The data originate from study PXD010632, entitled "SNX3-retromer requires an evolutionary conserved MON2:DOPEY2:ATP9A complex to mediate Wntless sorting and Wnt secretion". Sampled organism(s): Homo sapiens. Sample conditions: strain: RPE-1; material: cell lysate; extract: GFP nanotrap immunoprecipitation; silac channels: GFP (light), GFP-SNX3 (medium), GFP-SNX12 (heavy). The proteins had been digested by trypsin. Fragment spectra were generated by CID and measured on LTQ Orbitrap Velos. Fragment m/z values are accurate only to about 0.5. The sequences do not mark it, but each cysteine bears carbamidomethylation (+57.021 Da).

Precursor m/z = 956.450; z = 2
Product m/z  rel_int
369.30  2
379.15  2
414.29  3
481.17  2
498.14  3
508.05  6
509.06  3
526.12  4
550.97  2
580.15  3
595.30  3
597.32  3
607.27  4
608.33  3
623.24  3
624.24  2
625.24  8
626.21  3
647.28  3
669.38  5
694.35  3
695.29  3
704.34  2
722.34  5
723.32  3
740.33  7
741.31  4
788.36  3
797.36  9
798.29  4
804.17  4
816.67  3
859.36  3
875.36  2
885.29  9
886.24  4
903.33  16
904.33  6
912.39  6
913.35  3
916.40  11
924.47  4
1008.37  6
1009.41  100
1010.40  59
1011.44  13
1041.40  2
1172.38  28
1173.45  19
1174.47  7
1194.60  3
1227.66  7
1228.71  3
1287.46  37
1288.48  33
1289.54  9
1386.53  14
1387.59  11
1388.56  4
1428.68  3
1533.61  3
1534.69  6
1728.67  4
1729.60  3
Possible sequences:
1. SGYAFVDYPDQNWAIR[Label:13C(6)15N(4)] [0.99]
Modified residues: a heavy SILAC label on R16
Molecular formula: C82[13C]6H120N18[15N]4O26
Intensity explained: 75%
Protein: Insulin-like growth factor 2 mRNA-binding protein 2 (IGF2BP2, Q9Y6M1)
Residues: 38-53
Protein's organism: Homo sapiens
Observed mass: 1910.885 Da
Matched peaks: 369.30 y3, 379.15 b4, 498.14 a5, 508.05 b5-H2O, 526.12 b5, 597.32 a6, 607.27 b6-H2O, 625.24 b6, 626.21 b6 M+1, 669.38 y5, 722.34 b7-H2O, 723.32 b7-H2O M+1, 740.33 b7, 741.31 b7 M+1, 797.36 y6, 798.29 y6 M+1, 885.29 b8-H2O, 886.24 b8-H2O M+1, 903.33 b8, 904.33 b8 M+1, 912.39 y7, 913.35 y7 M+1, 1009.41 y8, 1010.40 y8 M+1, 1172.38 y9, 1173.45 y9 M+1, 1287.46 y10, 1288.48 y10 M+1, 1386.53 y11, 1387.59 y11 M+1, 1533.61 y12